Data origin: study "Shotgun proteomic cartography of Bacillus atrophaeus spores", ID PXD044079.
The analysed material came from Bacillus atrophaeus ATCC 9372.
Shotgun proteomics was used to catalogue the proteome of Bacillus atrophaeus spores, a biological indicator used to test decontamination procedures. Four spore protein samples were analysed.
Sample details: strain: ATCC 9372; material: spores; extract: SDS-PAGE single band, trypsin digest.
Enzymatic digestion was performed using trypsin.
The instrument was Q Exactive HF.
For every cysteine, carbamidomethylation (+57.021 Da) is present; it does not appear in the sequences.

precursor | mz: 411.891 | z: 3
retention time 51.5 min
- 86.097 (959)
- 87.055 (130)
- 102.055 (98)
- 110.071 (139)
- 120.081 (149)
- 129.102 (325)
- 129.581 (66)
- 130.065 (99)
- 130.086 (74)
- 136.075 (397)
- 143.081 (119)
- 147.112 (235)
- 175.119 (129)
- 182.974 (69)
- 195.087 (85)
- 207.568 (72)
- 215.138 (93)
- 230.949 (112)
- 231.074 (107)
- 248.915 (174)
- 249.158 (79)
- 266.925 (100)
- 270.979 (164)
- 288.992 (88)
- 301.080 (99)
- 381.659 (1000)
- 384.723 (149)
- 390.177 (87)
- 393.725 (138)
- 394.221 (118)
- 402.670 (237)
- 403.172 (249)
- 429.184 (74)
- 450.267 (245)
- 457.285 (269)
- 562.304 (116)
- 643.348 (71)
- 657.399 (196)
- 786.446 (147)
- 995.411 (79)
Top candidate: NGYLESLGKPR, very high, 99%
Modifications: none
Formula: C54H88N16O17
Calculated monoisotopic mass: 1232.6513 Da
Intensity explained: 39%
Source protein: Flotillin-like protein (BATR1942_13320, A0ABM5M099)
Position in protein: 193-203
Organism: Bacillus atrophaeus
Order not shown by the fragments: N1-Y3, S6-L7, G8-P10
Assignments: 86.097 imm(L/I); 87.055 a1; 102.055 imm(E); 136.075 imm(Y); 175.119 y1; 384.723 y7-H2O++; 393.725 y7++; 450.267 y8++; 457.285 y4; 657.399 y6; 786.446 y7